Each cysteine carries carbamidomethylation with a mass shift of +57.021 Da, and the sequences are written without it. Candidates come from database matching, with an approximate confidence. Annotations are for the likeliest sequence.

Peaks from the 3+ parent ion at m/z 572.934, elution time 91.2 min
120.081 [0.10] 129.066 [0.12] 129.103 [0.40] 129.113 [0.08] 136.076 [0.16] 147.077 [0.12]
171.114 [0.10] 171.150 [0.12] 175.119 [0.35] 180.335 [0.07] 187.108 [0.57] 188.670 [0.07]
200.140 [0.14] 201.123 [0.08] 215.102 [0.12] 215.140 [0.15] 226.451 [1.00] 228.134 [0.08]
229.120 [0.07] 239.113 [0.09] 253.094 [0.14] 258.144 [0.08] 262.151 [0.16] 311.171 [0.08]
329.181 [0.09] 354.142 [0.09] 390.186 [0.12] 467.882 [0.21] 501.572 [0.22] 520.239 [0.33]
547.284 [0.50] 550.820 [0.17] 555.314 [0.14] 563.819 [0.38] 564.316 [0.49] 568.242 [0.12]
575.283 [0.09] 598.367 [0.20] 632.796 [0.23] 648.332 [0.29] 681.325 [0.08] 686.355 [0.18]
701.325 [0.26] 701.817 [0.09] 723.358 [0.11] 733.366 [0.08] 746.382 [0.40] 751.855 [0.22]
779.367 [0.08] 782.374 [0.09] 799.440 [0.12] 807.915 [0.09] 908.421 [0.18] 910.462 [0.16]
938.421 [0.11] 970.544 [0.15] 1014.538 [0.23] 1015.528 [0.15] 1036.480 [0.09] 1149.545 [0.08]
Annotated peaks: 175.119 (y1 +R), 262.151 (y2 +S), 520.239 (y4 +EE), 648.332 (y5 +K), 779.367 (y6 +M), 390.186 (y6^2), 908.421 (y7 +E), 1036.480 (y8 +Q), 1149.545 (y9 +L), 575.283 (y9^2), 632.796 (y10^2 +D), 701.325 (y11^2 +H), 467.882 (y11^3), 751.855 (y12^2 +T), 501.572 (y12^3), 215.102 (b2 +DV), 568.242 (b5 +THD), 681.325 (b6 +L), 938.421 (b8 +QE), 187.108 (a2), 354.142 (internal THD), 129.113 (imm R)
Best match: DVTHDLQEMKEESR, 99%
Formula: C69H113N21O28S | Calculated monoisotopic mass: 1715.7785 Da | Cleavages seen: 11 of 13 | Species: Homo sapiens | Specificity: one end was not made by the enzyme | Order not shown by the fragments: D1-V2

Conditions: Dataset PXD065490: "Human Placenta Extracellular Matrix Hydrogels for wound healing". The sample was prepared from Homo sapiens. Sample details: material: decellularized placental extracellular matrix. For digestion, trypsin was used. Mass spectrometer: Orbitrap Exploris 480.